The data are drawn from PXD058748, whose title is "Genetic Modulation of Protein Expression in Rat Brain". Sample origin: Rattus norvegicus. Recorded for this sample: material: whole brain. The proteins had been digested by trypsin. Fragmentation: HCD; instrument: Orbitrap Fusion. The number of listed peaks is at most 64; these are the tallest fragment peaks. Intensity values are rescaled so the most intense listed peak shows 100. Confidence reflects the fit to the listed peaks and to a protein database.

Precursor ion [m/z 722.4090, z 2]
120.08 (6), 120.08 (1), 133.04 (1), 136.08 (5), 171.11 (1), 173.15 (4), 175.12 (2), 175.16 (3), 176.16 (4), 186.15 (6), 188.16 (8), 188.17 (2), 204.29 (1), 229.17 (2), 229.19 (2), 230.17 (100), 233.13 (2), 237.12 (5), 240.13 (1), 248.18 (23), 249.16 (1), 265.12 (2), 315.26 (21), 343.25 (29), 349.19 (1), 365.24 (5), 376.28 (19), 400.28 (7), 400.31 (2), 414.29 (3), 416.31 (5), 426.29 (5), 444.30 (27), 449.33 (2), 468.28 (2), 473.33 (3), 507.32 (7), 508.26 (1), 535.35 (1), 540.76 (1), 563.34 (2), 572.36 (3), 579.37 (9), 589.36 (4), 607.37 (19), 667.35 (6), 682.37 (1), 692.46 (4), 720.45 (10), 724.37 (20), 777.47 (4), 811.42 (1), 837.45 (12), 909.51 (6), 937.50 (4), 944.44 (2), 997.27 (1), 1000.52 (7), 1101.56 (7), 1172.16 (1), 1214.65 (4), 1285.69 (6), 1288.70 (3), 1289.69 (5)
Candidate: (+229.16)-LTYLGC(+57.02)MK(+229.16) (prob. 0.99)
Modified residues: a TMT 6/10/11-plex tag on the N-terminus, carbamidomethylation on C6 and a TMT 6/10/11-plex tag on K8
Theoretical neutral mass: 1442.8031 Da
Mass error: +0.2 ppm
Matched intensity: 73%
Bonds covered: 7 of 7
Protein: RAB GTPase activating protein 1-like (Rabgap1l, A0A8I6AXS5)
Protein's organism: Rattus norvegicus
Order taken from the database: none
Peak annotations: [(133.04, "immonium C(cam)"), (136.08, "immonium Y"), (171.11, "int(LG)"), (230.17, "whole tag"), (237.12, "int(TY-28)"), (265.12, "int(TY)"), (315.26, "a1"), (343.25, "b1"), (376.28, "y1"), (416.31, "a2"), (426.29, "b2-18"), (444.30, "b2"), (507.32, "y2"), (579.37, "a3"), (589.36, "b3-18"), (607.37, "b3"), (667.35, "y3"), (692.46, "a4"), (720.45, "b4"), (724.37, "y4"), (777.47, "b5"), (837.45, "y5"), (909.51, "a6"), (937.50, "b6"), (1000.52, "y6"), (1101.56, "y7")]